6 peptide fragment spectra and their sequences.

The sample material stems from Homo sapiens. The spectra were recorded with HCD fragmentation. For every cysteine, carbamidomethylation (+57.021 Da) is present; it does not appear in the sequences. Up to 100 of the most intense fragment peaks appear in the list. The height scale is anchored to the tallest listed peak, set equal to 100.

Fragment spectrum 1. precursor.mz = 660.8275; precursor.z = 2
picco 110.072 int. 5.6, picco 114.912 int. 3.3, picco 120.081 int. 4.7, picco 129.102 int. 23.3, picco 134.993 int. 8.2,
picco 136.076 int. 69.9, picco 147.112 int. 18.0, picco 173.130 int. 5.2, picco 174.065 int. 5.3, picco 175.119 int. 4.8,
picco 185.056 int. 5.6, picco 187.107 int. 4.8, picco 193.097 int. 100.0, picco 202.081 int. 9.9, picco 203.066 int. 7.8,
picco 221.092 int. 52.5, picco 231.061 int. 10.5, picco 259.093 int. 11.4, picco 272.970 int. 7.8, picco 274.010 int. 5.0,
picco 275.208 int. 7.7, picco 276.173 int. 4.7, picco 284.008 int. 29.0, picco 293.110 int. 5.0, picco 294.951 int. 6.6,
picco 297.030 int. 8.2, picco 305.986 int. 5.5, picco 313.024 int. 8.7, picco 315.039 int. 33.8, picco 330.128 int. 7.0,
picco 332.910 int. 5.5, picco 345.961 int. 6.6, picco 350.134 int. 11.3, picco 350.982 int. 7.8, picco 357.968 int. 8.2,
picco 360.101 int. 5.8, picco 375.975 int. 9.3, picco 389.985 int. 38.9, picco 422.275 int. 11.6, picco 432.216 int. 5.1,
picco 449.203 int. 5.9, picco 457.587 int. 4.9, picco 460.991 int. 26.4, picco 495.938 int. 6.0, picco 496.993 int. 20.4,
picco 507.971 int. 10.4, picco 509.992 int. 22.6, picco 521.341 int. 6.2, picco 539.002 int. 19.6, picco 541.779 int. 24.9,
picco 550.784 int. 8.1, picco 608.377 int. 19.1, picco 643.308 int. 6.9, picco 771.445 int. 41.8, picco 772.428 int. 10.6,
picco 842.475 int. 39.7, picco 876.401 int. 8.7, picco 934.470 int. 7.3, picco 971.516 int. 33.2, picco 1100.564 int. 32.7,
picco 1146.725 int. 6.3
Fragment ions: Imm-F 120.081 | y1-H2O 129.102 | Imm-Y 136.076 | y1 147.112 | int. SV 187.107 | a2 193.097 | b2 221.092 | int. EE 259.093 | y2 275.208 | int. FK 276.173 | int. EEA 330.128 | b3 350.134 | y3 422.275 | y4 521.341 | y9-H2O^2 541.779 | y9^2 550.784 | y5 608.377 | y6 771.445 | y7 842.475 | y8 971.516 | y9 1100.564
Proposed sequence: GYEEAYSVFKK [confident, 99%]

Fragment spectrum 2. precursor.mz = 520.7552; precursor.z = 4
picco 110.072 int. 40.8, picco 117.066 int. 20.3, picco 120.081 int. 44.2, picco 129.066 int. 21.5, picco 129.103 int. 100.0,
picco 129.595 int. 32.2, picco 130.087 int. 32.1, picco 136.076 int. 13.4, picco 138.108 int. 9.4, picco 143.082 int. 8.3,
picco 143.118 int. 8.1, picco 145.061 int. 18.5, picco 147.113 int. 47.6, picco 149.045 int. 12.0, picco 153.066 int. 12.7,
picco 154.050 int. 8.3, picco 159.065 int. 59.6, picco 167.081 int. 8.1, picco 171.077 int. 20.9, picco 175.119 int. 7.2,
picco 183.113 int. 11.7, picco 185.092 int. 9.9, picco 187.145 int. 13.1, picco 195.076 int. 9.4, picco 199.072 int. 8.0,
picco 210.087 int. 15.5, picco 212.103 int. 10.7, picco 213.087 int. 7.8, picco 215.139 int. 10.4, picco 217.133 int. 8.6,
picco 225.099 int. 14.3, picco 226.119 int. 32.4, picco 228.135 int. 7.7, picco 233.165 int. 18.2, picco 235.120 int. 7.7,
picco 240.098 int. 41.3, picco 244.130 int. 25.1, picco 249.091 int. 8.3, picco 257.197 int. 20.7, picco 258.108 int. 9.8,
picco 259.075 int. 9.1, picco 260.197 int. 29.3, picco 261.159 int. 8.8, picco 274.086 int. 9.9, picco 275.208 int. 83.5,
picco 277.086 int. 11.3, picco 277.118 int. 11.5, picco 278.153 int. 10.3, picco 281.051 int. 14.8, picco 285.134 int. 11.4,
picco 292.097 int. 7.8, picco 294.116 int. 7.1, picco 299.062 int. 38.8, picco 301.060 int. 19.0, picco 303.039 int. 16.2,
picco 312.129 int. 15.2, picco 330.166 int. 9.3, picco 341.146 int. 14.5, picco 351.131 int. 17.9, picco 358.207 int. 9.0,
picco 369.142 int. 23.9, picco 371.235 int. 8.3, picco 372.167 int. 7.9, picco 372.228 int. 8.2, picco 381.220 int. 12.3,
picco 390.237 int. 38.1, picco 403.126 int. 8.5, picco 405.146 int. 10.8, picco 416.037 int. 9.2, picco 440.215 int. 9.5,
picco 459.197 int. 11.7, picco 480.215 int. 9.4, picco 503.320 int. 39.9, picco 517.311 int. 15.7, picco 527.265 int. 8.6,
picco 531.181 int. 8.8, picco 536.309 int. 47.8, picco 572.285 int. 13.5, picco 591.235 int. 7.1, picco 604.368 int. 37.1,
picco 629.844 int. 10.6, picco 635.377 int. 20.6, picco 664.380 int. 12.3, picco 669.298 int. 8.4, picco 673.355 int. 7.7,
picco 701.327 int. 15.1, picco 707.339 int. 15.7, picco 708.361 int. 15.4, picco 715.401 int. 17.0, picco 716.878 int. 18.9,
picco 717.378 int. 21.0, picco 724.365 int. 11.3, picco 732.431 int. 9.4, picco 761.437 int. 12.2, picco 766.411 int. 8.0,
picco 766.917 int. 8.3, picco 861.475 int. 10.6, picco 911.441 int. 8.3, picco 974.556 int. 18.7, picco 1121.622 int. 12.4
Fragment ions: Imm-H 110.072 | a2 117.066 | Imm-F 120.081 | y1-H2O 129.103 | y2-NH3^2 129.595 | y1-NH3 130.087 | y2^2 138.108 | b2 145.061 | y1 147.113 | y2-H2O 257.197 | b3-H2O 274.086 | y2 275.208 | b3 292.097 | int. SSH 312.129 | int. TLD 330.166 | y6-NH3^2 358.207 | int. SHF 372.167 | y3-H2O 372.228 | y3 390.237 | b4-H2O 403.126 | int. M[Oxidation]EQ 405.146 | int. SSHF 459.197 | y4 503.320 | int. HFLE 527.265 | y5 604.368 | y10^2 629.844 | y11^2 673.355 | y12-NH3^2 708.361 | y6-NH3 715.401 | y12^2 716.878 | y12^2+i 717.378 | y6 732.431 | y13^2 766.411 | y13^2+i 766.917 | y7 861.475 | y8 974.556 | y9 1121.622
Proposed sequence: GSM[Oxidation]EQVSSHFLEQTLDKK [confident, 99%]

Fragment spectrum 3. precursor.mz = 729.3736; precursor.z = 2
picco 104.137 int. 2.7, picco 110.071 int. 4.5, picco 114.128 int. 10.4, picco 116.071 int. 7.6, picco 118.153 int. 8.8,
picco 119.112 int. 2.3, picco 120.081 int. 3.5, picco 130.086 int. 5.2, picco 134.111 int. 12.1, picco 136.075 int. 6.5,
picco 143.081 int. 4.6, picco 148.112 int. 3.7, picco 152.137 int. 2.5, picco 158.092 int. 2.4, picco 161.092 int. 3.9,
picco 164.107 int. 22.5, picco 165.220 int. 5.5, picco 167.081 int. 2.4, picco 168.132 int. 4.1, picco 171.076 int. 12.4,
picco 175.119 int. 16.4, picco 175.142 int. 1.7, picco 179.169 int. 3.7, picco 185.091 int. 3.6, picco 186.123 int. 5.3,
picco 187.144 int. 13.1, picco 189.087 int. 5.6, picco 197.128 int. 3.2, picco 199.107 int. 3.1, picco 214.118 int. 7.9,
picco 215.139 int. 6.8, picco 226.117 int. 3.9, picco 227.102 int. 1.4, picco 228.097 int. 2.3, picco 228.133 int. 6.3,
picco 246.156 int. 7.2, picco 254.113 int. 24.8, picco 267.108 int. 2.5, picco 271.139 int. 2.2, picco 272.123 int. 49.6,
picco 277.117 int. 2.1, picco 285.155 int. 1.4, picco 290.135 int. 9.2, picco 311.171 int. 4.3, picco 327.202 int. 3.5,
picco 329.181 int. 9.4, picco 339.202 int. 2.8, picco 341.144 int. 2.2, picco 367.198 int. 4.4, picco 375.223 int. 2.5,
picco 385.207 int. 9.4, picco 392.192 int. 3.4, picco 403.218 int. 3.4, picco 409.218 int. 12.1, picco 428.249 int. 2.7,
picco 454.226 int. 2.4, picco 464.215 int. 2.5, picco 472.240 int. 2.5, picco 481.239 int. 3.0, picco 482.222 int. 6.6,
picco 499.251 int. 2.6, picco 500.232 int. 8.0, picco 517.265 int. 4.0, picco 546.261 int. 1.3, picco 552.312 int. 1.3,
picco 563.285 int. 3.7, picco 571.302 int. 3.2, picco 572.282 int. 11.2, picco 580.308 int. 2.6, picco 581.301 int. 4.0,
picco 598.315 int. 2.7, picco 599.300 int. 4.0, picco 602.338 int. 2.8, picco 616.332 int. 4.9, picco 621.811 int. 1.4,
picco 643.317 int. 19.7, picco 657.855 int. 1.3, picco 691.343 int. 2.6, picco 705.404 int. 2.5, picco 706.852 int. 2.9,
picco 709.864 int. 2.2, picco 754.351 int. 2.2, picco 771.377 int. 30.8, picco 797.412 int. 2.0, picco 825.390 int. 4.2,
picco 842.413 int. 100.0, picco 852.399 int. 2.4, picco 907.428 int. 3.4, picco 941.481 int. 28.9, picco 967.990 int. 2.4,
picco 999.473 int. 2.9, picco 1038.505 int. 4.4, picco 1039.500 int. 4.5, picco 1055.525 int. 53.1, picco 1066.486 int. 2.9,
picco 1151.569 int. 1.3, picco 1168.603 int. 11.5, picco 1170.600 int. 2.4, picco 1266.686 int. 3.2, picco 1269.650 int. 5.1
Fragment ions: Imm-Y 136.075 | y1-NH3 158.092 | a2 161.092 | b2-H2O 171.076 | y1 175.119 | int. NV-CO 186.123 | int. TL-CO 187.144 | b2 189.087 | int. TL-H2O 197.128 | int. NV 214.118 | int. TL 215.139 | int. LN 228.133 | y2 246.156 | int. AQA 271.139 | b3-H2O 272.123 | int. NVA 285.155 | b3 290.135 | int. TLN-H2O 311.171 | int. LNV 327.202 | int. TLN 329.181 | a4 375.223 | b4-H2O 385.207 | y3-NH3 392.192 | b4 403.218 | y3 409.218 | int. TLNV 428.249 | b5-H2O 499.251 | b5-NH3 500.232 | b5 517.265 | y4 572.282 | b6-H2O 598.315 | b6-NH3 599.300 | b6 616.332 | y5 643.317 | y6-NH3 754.351 | y6 771.377 | b8-H2O 797.412 | y7-NH3 825.390 | y7 842.413 | y8 941.481 | y9-NH3 1038.505 | y9-NH3+i 1039.500 | y9 1055.525 | y10 1168.603 | y11 1269.650
Proposed sequence: STTLNVAQAYYAR [confident, 99%]

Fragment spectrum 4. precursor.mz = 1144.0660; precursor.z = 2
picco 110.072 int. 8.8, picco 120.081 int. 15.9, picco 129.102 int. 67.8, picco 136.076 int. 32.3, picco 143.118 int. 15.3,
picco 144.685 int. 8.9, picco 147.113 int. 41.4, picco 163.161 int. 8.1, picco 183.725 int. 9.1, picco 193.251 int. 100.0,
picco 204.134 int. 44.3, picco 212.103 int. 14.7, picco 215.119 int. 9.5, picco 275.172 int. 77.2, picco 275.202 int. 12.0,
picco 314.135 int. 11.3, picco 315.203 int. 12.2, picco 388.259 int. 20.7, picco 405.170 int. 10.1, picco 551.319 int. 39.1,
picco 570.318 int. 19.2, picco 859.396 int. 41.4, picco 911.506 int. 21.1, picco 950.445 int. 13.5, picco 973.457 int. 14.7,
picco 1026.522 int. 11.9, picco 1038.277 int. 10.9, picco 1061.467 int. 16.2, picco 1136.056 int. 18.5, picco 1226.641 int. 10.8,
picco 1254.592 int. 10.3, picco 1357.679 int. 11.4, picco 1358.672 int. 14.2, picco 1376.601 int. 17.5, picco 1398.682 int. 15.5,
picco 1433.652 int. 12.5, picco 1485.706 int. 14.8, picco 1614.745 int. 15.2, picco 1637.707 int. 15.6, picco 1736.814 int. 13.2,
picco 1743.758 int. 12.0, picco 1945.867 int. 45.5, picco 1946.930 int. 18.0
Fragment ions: Imm-F 120.081 | y1-H2O 129.102 | Imm-Y 136.076 | y1 147.113 | y2 204.134 | y3 275.172 | y4 388.259 | y5 551.319 | y11^2 570.318 | b8 859.396 | y9 911.506 | b18^2 950.445 | y10 1026.522 | b10 1061.467 | y12 1226.641 | y13 1357.679 | y13+i 1358.672 | b13 1376.601 | b14 1433.652 | b16 1637.707 | b17 1736.814
Proposed sequence: KIMNGEADAMSLDGGFVYIAGK [confident, 99%]

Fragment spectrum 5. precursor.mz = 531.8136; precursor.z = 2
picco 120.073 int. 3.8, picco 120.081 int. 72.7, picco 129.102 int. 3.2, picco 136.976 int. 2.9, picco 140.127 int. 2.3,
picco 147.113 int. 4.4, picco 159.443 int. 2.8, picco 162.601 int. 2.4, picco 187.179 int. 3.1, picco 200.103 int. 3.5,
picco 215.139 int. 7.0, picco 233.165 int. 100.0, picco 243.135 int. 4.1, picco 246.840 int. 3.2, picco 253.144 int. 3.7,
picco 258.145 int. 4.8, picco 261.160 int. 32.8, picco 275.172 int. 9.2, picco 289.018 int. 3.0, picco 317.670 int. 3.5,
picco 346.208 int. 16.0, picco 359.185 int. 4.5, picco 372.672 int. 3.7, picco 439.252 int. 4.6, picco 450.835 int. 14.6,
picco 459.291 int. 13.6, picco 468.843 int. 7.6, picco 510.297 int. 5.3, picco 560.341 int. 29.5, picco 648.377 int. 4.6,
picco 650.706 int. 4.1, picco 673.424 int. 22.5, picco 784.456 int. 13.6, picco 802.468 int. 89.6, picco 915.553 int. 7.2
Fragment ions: Imm-F 120.081 | y1-H2O 129.102 | y1 147.113 | int. AQ 200.103 | int. LT 215.139 | a2 233.165 | int. LE 243.135 | y2-NH3 258.145 | b2 261.160 | y2 275.172 | y3 346.208 | y4 459.291 | y5 560.341 | y6 673.424 | y7-H2O 784.456 | y7 802.468 | y8 915.553
Proposed sequence: FLELTLAQK [confident, 99%]

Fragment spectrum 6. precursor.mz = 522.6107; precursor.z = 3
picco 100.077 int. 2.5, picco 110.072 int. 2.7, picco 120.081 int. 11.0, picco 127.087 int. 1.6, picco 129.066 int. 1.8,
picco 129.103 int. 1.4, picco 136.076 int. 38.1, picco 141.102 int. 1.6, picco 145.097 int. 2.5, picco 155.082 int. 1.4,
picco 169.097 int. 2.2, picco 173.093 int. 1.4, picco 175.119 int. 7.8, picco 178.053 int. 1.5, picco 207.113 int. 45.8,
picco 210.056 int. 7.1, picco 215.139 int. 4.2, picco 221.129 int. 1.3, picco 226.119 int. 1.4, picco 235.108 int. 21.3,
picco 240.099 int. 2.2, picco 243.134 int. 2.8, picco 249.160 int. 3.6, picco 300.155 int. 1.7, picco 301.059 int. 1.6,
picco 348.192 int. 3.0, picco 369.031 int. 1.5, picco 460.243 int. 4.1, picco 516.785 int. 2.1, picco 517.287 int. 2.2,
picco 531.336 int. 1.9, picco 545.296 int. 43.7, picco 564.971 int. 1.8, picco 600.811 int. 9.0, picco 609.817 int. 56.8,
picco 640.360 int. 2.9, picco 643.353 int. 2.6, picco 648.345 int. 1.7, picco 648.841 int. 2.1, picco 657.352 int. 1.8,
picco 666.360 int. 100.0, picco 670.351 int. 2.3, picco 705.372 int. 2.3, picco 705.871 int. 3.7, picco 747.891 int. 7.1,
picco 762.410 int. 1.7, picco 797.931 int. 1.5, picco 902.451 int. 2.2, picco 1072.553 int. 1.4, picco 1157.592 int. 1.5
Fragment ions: Imm-Y 136.076 | y1 175.119 | a2 207.113 | int. LE-CO 215.139 | b2 235.108 | int. LE 243.134 | int. LEG 300.155 | b3 348.192 | y7^2 460.243 | y8^2 516.785 | y8^2+i 517.287 | y4 531.336 | y9^2 545.296 | y10-H2O^2 600.811 | y10^2 609.817 | y5-NH3 643.353 | y11-H2O^2 657.352 | y11^2 666.360 | y12^2 747.891 | y7-NH3 902.451 | y9-NH3 1072.553
Proposed sequence: AYLEGLCVESLRR [confident, 99%]